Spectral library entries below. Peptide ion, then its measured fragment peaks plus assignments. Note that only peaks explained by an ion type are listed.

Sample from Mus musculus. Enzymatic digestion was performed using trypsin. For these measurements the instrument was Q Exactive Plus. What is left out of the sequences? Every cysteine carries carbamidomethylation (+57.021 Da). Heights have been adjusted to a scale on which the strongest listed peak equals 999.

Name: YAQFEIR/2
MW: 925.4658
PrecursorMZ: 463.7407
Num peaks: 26
84.045 122 imm. E-H2O
86.097 355 imm. L/I
101.071 214 imm. Q
102.055 109 imm. E
120.081 90 imm. F
136.075 999 imm. Y
158.091 29 y1-NH3
175.119 180 y1
200.102 41 internal-AQ
207.112 416 a2
235.107 109 b2
259.109 22 internal-FE-H2O
271.176 32 y2-NH3
277.118 25 internal-FE
288.202 229 y2
337.684 117 y5-H2O++
363.166 20 b3
382.208 15 y6++
399.232 18 y3-H2O
405.177 14 internal-QFE
417.244 80 y3
564.312 212 y4
674.363 47 y5-H2O
675.346 84 y5-NH3
692.370 216 y5
763.407 178 y6
Probability: 0.99